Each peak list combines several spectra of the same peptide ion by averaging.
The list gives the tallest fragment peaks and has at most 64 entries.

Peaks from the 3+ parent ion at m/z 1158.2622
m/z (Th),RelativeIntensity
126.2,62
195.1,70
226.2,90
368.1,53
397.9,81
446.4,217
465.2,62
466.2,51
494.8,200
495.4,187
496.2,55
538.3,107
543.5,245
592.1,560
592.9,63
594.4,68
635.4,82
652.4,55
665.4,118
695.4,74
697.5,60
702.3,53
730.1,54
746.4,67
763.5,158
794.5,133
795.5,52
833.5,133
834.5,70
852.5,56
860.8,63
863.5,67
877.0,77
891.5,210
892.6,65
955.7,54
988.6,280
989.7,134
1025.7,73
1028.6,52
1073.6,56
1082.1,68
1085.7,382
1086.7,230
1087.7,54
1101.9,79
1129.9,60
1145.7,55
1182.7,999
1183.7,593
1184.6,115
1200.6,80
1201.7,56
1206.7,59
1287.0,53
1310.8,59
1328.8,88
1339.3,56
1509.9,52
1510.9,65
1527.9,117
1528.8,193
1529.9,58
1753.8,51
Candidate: AQHQEAPAPQAAQAQ(deam)PQPLAQQPPPPPPPAGLSR
Reliability: 45%
Other possibilities: AQHQEAPAPQAAQAQPQPLAQ(deam)QPPPPPPPAGLSR 25%; AQHQEAPAPQAAQAQPQ(deam)PLAQQPPPPPPPAGLSR 15%; AQHQEAPAPQAAQ(deam)AQPQPLAQQPPPPPPPAGLSR 10%
Peak labels, taking the likeliest candidate: 397.9 y8^2+; 446.4 y9^2+; 465.2 b4; 494.8 y10^2+; 543.5 y11^2+; 592.1 y12^2+; 594.4 b5; 665.4 b6; 697.5 y7; 794.5 y8; 795.5 y8 iso1; 833.5 b8; 834.5 b8 iso1; 891.5 y9; 892.6 y9 iso1; 988.6 y10; 989.7 y10 iso1; 1028.6 y20-18^2+; 1082.1 b21^2+; 1085.7 y11; 1086.7 y11 iso1; 1182.7 y12; 1183.7 y12 iso1; 1200.6 b12; 1201.7 b12 iso1; 1310.8 y13; 1328.8 b13; 1509.9 y15; 1528.8 b15; 1529.9 b15 iso1; 1753.8 b17

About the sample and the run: Sample species: Zea mays. Fragmentation = HCD. Fragments were measured at unit resolution, so match them within 0.5 m/z.